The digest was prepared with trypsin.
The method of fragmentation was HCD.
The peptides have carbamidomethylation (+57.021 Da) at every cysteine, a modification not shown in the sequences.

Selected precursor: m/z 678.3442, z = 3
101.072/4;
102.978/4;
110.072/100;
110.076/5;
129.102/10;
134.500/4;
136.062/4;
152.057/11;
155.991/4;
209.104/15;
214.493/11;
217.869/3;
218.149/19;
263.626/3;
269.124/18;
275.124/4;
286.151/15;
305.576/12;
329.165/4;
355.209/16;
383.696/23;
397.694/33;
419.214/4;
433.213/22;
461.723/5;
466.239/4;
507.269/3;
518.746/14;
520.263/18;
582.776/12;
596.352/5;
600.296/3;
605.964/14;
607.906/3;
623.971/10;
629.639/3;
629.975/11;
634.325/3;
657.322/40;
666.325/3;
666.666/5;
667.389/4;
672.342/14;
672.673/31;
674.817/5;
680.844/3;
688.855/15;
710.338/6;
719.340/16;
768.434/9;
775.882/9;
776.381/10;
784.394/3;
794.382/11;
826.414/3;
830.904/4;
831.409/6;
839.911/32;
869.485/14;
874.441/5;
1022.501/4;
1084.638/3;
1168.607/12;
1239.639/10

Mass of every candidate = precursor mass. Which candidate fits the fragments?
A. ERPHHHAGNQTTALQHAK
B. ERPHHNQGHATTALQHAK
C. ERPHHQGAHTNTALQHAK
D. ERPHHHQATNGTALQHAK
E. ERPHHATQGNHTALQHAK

Select A (ERPHHHAGNQTTALQHAK).

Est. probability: 99%
Peak labels: 218.149 y2, 355.209 y3, 596.352 y5, 667.389 y6, 768.434 y7, 869.485 y8, 1168.607 y11, 1239.639 y12, 688.855 y13 2+, 874.441 y16 2+, 286.151 b2, 520.263 b4, 657.322 b5, 329.165 b5 2+, 794.382 b6, 397.694 b6 2+, 433.213 b7 2+, 461.723 b8 2+, 518.746 b9 2+, 582.776 b10 2+, 719.340 b13 2+, 775.882 b14 2+, 839.911 b15 2+, 129.102 y1-H2O, 466.239 y4-NH3, 269.124 b2-NH3, 674.817 b12-H2O 2+, 710.338 b13-H2O 2+, 830.904 b15-H2O 2+, 672.342 precursor-H2O 3+, 672.673 precursor-NH3 3+, 209.104 int. HA, 275.124 int. HH, 101.072 immonium Q, 110.072 immonium H, 776.381 b14 2+ iso1, 831.409 b15-H2O 2+ iso1